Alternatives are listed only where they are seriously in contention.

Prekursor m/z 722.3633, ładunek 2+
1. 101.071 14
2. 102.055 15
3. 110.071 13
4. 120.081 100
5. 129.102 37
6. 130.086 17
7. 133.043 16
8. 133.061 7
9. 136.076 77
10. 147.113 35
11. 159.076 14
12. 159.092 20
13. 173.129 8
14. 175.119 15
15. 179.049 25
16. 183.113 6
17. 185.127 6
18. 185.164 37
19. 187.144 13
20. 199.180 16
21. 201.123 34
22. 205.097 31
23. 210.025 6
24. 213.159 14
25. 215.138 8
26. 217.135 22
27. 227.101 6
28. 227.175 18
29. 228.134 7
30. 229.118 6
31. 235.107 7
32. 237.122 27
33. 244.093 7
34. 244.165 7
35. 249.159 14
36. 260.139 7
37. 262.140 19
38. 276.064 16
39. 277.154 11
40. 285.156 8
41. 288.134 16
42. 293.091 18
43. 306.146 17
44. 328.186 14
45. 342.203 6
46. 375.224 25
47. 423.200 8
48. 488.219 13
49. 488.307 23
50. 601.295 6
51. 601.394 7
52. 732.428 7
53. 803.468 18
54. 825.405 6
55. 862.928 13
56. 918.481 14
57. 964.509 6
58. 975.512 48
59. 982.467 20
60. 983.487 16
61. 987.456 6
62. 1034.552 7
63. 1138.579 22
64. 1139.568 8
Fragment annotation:
F immonium	120.081
y1-H2O	129.102
y1-NH3	130.086
Y immonium	136.076
y1	147.113
int(GT)	159.076
int(LI-CO)	199.180
int(LD-CO)	201.123
b2	205.097
int(LI)	227.175
int(LD)	229.118
int(GDA)	244.093
y2	262.140
b3-H2O	288.134
b3	306.146
int(ILD)	342.203
y3	375.224
y4	488.307
y5	601.394
y6	732.428
y7	803.468
y9	975.512
y10	1138.579
Leading candidate: FGTYGDAMLILDK
How sure: 99%
Elemental formula: C66H102N14O20S | Calculated mass: 1442.7116 Da | Mass error: +0.3 ppm | Bonds covered: 10 of 12 | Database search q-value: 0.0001 | Order taken from the database: F1-G2, G5-D6

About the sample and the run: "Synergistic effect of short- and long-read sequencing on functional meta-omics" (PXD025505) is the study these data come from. Experimental condition: organism: human gut metagenome; material: feces; clinical group: healthy; extract: protein fraction from sequential DNA/RNA/protein extraction, in-gel tryptic digest. The digesting enzyme was trypsin. What were the spectra measured on? Q Exactive HF.